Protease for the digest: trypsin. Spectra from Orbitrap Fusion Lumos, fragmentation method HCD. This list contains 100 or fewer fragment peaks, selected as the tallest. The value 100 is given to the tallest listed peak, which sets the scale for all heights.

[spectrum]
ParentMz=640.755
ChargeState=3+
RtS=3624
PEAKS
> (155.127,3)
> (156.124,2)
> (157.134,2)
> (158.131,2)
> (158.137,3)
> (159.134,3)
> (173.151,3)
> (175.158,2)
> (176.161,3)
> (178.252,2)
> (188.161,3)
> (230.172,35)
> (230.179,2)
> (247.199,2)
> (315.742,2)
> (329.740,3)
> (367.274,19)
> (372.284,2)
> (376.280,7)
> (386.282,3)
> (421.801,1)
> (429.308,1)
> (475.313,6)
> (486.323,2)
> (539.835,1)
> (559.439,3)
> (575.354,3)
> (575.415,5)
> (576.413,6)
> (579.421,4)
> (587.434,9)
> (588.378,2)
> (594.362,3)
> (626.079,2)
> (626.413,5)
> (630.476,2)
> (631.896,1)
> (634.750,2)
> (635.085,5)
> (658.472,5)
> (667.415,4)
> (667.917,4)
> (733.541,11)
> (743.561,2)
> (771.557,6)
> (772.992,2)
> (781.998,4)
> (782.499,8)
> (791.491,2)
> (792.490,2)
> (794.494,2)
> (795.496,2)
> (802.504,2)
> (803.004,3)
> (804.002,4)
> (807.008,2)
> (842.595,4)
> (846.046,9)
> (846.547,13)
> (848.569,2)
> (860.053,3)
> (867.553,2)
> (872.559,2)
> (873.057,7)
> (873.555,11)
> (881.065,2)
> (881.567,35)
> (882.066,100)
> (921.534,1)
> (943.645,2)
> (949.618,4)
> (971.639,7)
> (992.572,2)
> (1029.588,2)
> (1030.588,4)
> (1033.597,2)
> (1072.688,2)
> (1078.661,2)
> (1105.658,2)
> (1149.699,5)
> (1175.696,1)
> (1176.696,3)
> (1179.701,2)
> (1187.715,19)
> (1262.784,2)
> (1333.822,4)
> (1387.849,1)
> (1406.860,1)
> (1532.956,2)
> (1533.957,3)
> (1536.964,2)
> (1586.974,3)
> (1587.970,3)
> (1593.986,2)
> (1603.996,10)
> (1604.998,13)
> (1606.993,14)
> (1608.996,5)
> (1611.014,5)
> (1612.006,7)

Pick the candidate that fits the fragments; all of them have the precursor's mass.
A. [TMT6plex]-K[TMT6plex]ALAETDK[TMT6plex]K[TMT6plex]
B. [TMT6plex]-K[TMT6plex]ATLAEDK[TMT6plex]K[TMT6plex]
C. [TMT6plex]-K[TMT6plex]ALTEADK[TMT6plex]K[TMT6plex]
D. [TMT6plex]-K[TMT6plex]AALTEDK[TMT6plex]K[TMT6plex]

Select A ([TMT6plex]-K[TMT6plex]ALAETDK[TMT6plex]K[TMT6plex]). Matching b and y ions: 27 for A, 16 for B, 19 for C and 20 for D.

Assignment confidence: 99%
Identified fragments:
mz,ion
230.172,tag ion
1187.715,b7
367.274,y2^2
733.541,y2
587.434,b1
971.639,b5
376.280,y1
475.313,y4^2
771.557,b3
658.472,b2
635.085,parent-NH3^3
1149.699,y6
1333.822,y8
842.595,b4
667.917,y8^2 iso1
949.618,y4
667.415,y8^2
386.282,b3^2
329.740,b2^2
594.362,b7^2
559.439,a1
575.354,y6^2
772.992,b8^2
1078.661,y5
486.323,b5^2
1262.784,y7
634.750,parent-H2O^3
743.561,a3
943.645,a5
630.476,a2
848.569,y3
1072.688,b6
539.835,y5^2
421.801,b4^2
631.896,y7^2